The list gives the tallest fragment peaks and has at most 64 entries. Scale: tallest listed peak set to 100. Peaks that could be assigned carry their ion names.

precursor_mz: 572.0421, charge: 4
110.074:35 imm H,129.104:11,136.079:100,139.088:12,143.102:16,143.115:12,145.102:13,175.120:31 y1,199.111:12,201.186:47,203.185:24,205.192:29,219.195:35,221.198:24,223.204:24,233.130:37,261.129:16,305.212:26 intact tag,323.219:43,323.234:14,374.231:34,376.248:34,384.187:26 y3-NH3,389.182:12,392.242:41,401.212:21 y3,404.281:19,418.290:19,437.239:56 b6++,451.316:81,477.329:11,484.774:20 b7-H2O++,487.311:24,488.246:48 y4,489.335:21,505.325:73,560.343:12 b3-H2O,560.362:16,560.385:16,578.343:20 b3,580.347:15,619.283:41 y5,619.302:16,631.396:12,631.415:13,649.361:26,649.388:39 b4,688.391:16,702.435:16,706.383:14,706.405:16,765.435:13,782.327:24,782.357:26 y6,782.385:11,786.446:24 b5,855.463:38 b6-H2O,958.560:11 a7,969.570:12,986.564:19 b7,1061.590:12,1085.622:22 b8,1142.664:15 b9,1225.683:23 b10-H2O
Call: [iTRAQ8plex]-TTAAHSLVGTPYYMSPER
Confidence: near certain
Mods: an iTRAQ 8-plex tag on the N-terminus
Molecular formula: C94[13C]7H157N26[15N]O31S
Monoisotopic mass: 2284.1465 Da
Error: -3.1 ppm
Cleavages seen: 12 of 17
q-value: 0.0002
Neutral mass: 2284.139 Da
Residues the ladder does not order: T1-A3, T10-Y12, P16-E17

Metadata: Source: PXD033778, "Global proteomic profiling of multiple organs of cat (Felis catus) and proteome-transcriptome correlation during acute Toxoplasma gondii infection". The sample material stems from Felis catus. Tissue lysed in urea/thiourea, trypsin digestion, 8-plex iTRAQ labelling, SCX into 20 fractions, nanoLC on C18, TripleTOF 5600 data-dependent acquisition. Conditions of this sample: time: 7 days post-infection. Enzymatic digestion was performed using trypsin. Run on TripleTOF 5600.